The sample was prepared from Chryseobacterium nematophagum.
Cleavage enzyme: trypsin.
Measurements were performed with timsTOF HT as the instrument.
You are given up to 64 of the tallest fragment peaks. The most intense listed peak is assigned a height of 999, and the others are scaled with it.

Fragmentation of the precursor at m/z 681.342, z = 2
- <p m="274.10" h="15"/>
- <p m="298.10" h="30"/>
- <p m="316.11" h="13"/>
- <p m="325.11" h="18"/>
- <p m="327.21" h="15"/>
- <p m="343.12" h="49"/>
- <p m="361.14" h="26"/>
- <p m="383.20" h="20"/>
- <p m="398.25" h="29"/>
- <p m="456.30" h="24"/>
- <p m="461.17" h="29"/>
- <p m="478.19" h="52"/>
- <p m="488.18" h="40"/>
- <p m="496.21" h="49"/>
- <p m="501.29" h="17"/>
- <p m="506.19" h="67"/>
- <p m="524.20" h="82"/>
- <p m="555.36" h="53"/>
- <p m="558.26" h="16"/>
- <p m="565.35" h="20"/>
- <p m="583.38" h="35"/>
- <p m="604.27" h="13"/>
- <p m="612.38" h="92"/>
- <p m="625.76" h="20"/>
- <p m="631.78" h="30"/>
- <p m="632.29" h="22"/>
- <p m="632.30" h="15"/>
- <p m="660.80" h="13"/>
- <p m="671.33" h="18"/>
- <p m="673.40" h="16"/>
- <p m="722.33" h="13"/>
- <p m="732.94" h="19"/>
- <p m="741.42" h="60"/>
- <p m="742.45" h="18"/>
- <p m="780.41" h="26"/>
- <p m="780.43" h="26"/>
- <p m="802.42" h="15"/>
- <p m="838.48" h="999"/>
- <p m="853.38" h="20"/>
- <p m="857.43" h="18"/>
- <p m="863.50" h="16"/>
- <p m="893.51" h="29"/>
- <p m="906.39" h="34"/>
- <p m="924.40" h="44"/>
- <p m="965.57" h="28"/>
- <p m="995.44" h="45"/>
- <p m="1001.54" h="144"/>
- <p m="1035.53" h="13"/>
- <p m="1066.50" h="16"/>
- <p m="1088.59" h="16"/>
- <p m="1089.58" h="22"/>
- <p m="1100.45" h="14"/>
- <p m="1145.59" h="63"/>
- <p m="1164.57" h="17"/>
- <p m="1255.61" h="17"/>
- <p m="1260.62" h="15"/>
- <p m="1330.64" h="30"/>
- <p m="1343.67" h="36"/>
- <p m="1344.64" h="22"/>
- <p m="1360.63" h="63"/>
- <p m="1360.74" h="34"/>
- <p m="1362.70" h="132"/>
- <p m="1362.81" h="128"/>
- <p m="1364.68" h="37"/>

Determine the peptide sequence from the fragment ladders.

The 2+ precursor ion, m/z 681.342, has neutral mass 1360.669 Da.

y series read C-terminus first; origin at water plus a proton (19.018):
y 456.30: +437.28 = a stretch of undetermined residues
y 555.36: +99.06 = V
y 612.38: +57.02 = G
y 741.42: +129.04 = E
y 838.48: +97.06 = P
y 1001.54: +163.06 = Y
y 1088.59: +87.05 = S
y 1145.59: +57.00 = G
y 1260.62: +115.03 = D
From the final y ion to the full peptide (MH+): 101.06 = T

b ladder from the N-terminus, baseline proton = 1.007:
b 274.10: +273.09 = a gap that fits S + W (order open)
b 361.14: +87.04 = S
b 524.20: +163.06 = Y
b 906.39: +382.19 = a stretch of undetermined residues
Remaining mass between the last b ion and MH+ - H2O: 437.28 = a stretch of undetermined residues

Sequence with mass gaps: TDGSYPEGV[437.28 Da].

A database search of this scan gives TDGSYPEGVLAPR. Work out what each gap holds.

437.28: LAPR, 437.275 by calculation
Peptide mass: 1360.662 Da (calculated).

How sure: near certain
Labelled peaks:
| m/z | ion |
|---|---|
| 274.10 | b3+ |
| 343.12 | b4-H2O+ |
| 361.14 | b4+ |
| 383.20 | int PEGV |
| 456.30 | y4+ |
| 496.21 | a5+ |
| 506.19 | b5-H2O+ |
| 524.20 | b5+ |
| 555.36 | y5+ |
| 612.38 | y6+ |
| 741.42 | y7+ |
| 838.48 | y8+ |
| 906.39 | b9+ |
| 1001.54 | y9+ |
| 1088.59 | y10+ |
| 1145.59 | y11+ |
| 1260.62 | y12+ |